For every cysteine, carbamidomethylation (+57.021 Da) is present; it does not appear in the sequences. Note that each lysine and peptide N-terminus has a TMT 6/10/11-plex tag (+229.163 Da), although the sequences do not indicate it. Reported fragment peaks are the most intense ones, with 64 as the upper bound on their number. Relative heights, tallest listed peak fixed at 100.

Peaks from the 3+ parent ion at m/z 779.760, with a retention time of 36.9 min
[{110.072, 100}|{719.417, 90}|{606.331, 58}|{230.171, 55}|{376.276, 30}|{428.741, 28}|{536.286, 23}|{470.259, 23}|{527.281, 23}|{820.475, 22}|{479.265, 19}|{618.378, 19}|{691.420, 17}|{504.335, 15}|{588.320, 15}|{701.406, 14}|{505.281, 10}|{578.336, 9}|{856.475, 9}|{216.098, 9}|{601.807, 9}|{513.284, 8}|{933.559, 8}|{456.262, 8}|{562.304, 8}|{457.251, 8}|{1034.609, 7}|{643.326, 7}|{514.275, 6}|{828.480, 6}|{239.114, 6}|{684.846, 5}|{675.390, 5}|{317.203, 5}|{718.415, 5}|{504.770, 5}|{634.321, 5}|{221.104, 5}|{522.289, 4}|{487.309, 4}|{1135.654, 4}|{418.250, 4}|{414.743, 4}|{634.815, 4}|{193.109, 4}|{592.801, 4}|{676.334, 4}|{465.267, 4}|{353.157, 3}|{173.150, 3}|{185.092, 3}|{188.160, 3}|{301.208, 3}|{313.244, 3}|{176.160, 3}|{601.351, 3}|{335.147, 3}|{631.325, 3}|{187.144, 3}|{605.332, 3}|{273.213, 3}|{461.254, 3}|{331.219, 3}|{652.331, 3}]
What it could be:
- STSTLHTNMTTLTTNQK (confidence 0.99)
Calculated monoisotopic mass: 2336.2412 Da; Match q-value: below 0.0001; Measured neutral mass: 2336.258 Da
Matched peaks: {"110.072": "imm. H", "719.417": "b5", "606.331": "b4", "230.171": "cleaved tag", "376.276": "y1", "428.741": "b6^2", "536.286": "b8^2", "470.259": "b7-18^2", "527.281": "b8-18^2", "820.475": "y5", "479.265": "b7^2", "618.378": "y3", "691.420": "a5", "504.335": "y2", "588.320": "b4-18", "701.406": "b5-18", "505.281": "b3", "578.336": "a4", "856.475": "b6", "216.098": "internal TN", "601.807": "b9^2", "933.559": "y6", "1034.609": "y7", "643.326": "b10-18^2", "828.480": "a6", "239.114": "internal HT", "317.203": "b1", "221.104": "internal HT-18", "487.309": "y2-17", "1135.654": "y8", "418.250": "b2", "592.801": "b9-18^2", "353.157": "internal HTN", "601.351": "y3-17", "335.147": "internal HTN-18", "652.331": "b10^2"}

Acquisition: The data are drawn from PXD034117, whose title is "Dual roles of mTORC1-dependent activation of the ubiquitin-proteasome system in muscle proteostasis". The sample was prepared from Mus musculus. Conditions of this sample: material: skeletal muscle. enzyme=trypsin. The peptides were measured on Q Exactive HF.